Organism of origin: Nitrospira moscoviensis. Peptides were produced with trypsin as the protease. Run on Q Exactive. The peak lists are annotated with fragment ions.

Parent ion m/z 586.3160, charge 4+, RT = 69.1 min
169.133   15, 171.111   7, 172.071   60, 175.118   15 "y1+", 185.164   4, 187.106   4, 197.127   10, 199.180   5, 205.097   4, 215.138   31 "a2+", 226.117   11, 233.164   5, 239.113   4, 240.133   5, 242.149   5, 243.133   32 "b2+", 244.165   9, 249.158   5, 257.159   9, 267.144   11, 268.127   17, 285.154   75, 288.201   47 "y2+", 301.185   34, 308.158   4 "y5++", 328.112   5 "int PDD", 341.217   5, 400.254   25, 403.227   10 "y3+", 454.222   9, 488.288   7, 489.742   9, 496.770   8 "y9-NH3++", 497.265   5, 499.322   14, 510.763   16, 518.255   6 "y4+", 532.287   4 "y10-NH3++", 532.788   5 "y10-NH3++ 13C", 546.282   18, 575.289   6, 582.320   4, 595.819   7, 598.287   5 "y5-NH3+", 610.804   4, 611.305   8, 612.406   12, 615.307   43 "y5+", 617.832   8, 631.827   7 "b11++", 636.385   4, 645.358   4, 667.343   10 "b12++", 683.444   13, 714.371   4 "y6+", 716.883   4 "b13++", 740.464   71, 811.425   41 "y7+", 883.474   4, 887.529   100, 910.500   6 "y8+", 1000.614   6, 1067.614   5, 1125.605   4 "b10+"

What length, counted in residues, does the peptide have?
21 amino acid residues.

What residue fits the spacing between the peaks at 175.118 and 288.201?
Difference 113.083, in line with leucine or isoleucine (L/I) (residue mass 113.084).

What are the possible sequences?
IEIGITHPTYHAVVPVPDDLR
Conf.: very high
Likely co-fragmented peptide: NGLFGAIVVGPK [z=2] - b2+ 172.07, y2+ 244.17, b3+ 285.15, y3+ 301.19, y4+ 400.25, y5+ 499.32, y6+ 612.41, y7+ 683.44, y8+ 740.46, y9+ 887.53, y10+ 1000.61